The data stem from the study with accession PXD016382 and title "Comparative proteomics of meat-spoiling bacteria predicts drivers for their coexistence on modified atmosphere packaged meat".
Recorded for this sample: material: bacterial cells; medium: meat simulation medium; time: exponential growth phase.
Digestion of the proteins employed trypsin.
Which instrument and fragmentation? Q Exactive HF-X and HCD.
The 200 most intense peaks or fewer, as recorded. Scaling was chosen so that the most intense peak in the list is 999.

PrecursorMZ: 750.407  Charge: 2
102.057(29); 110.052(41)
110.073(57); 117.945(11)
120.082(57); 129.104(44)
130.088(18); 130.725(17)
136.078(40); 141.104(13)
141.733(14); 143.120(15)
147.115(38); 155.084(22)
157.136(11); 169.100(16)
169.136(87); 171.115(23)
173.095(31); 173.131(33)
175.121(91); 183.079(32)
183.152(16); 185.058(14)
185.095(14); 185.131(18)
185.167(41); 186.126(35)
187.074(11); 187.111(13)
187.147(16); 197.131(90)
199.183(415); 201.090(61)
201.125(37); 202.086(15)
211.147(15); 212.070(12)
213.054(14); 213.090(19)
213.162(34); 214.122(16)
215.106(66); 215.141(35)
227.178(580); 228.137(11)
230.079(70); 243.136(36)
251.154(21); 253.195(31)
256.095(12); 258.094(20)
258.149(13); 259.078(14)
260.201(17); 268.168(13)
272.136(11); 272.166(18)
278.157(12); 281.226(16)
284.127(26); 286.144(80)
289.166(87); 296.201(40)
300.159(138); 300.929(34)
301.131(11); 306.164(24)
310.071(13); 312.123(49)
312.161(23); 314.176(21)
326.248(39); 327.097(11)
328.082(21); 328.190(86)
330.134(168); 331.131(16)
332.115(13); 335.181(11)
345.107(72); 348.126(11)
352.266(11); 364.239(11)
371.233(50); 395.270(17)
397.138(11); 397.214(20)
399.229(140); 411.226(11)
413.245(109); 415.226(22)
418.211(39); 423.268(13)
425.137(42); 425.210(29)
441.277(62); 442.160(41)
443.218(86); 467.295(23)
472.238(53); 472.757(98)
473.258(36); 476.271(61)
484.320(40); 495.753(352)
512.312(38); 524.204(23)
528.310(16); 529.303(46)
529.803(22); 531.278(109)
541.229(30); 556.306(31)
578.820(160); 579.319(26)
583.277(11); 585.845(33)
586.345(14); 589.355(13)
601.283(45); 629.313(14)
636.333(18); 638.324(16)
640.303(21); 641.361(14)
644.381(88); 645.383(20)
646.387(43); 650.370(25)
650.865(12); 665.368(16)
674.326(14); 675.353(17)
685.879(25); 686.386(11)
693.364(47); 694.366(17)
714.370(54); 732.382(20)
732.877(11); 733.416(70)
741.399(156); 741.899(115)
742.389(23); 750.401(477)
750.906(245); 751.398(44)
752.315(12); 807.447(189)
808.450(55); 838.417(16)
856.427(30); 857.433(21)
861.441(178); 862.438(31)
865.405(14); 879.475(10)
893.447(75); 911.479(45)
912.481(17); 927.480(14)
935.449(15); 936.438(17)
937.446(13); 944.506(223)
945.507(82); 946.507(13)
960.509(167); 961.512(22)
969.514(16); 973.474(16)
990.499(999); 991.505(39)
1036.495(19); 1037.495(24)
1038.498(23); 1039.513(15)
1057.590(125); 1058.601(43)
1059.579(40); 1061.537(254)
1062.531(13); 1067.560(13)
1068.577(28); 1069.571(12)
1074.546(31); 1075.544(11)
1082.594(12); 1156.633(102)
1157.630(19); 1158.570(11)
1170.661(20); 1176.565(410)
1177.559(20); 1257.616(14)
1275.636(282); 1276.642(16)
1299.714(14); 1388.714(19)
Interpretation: EAEILHYLIENR
Certainty: 99%
Chemical formula: C67H106N18O21
Cleavages seen: 11 of 11
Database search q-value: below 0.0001
Neutral mass: 1498.799 Da
Stretches of unproven order: none
Assigned peaks: 175.12 (y1), 289.17 (y2), 418.21 (y3), 644.38 (y5), 807.45 (y6), 944.51 (y7), 472.76 (y7^2), 1057.59 (y8), 529.30 (y8^2), 585.85 (y9^2), 1299.71 (y10), 650.37 (y10^2), 685.88 (y11^2), 201.09 (b2), 330.13 (b3), 443.22 (b4), 556.31 (b5), 693.36 (b6), 856.43 (b7), 969.51 (b8), 1082.59 (b9), 272.14 (y2-17), 927.48 (y7-17), 641.36 (y10-18^2), 183.08 (b2-18), 312.12 (b3-18), 425.21 (b4-18), 675.35 (b6-18), 838.42 (b7-18), 102.06 (a1), 173.10 (a2), 415.23 (a4), 528.31 (a5), 665.37 (a6), 741.40 (precursor-18^2), 750.40 (precursor^2), 314.18 (internal AEI), 364.24 (internal ILH), 110.07 (H immonium), 136.08 (Y immonium), 473.26 (y7^2 13C), 529.80 (y8^2 13C), 586.35 (y9^2 13C), 645.38 (y5 13C), 650.87 (y10^2 13C), 686.39 (y11^2 13C), 694.37 (b6 13C), 741.90 (precursor-18^2 13C), 750.91 (precursor^2 13C), 808.45 (y6 13C), 857.43 (b7 13C), 945.51 (y7 13C), 946.51 (y7 13C2), 1058.60 (y8 13C)